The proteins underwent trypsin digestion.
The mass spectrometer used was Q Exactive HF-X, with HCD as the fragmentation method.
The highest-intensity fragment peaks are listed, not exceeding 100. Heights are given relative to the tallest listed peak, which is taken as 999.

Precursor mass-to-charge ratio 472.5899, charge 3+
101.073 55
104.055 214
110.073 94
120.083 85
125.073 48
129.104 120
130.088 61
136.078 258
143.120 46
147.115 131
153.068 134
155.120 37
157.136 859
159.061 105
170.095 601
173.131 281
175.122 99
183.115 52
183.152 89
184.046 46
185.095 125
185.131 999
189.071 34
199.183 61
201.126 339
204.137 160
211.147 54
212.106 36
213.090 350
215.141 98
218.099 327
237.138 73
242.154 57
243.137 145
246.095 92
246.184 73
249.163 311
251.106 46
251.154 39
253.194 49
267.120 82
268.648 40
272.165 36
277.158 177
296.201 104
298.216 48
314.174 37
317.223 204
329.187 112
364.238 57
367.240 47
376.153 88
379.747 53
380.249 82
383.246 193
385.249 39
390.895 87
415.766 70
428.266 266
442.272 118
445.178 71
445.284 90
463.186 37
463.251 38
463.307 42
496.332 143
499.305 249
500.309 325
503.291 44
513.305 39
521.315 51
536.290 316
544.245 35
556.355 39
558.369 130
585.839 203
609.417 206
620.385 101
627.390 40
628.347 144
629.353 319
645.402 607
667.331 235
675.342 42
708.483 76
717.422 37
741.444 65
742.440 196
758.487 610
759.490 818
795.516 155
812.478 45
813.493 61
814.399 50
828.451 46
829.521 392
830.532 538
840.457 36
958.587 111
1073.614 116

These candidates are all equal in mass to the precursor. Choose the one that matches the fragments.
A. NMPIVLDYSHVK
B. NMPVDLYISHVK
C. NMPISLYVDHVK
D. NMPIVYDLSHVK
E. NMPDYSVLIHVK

Option E: NMPDYSVLIHVK.

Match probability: 99%
Marked peaks: 104.055 = immonium M, 110.073 = immonium H, 129.104 = y1-H2O, 130.088 = y1-NH3, 136.078 = immonium Y, 147.115 = y1, 218.099 = a2, 246.095 = b2, 246.184 = y2, 383.246 = y3, 390.895 = y10 3+, 496.332 = y4, 585.839 = y10 2+, 609.417 = y5, 708.483 = y6, 795.516 = y7, 958.587 = y8, 1073.614 = y9
Looks chimeric with: IAISLQIGK (2+), giving 185.131 = b2, 204.137 = y2, 298.216 = b3, 317.223 = y3, 385.249 = b4, 445.284 = y4, 558.369 = y5, 645.402 = y6, 758.487 = y7, 829.521 = y8